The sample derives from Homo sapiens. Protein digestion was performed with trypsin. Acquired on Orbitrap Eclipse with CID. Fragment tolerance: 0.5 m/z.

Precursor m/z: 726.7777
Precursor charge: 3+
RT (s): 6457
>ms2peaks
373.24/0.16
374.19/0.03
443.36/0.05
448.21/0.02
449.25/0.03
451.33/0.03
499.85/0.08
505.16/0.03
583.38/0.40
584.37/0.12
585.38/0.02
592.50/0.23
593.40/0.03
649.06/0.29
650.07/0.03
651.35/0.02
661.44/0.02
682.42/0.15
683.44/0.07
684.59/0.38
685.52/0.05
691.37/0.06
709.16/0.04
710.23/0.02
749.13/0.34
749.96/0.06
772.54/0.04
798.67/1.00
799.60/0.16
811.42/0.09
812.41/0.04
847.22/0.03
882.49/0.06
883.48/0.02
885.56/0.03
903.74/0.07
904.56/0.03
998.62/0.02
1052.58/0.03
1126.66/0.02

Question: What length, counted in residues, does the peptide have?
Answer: Residues: 18.

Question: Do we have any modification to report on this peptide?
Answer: Yes. Reportable: a TMTpro tag on the N-terminus.

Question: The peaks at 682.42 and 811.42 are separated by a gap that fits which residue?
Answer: Subtraction gives 129.00, which matches the residue mass of glutamate (E) (129.04).

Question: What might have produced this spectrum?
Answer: [TMTpro]-LSPAVLLQGLAEVPIPTR - very high

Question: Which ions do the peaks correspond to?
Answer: 373.24: y3 +PTR | 583.38: y5 +PI | 682.42: y6 +V | 811.42: y7 +E | 882.49: y8 +A | 1052.58: y10 +GL | 772.54: b5 | 885.56: b6 +L | 998.62: b7 +L | 1126.66: b8 +Q | 592.50: b9(2+) +G | 649.06: b10(2+) +L | 684.59: b11(2+) +A | 749.13: b12(2+) +E | 798.67: b13(2+) +V | 847.22: b14(2+) +P | 903.74: b15(2+) +I | 374.19: y3 M+1 | 683.44: y6 M+1 | 812.41: y7 M+1 | 883.48: y8 M+1

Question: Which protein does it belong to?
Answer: Sodium-driven chloride bicarbonate exchanger (SLC4A10, Q6U841), residues 352 to 369.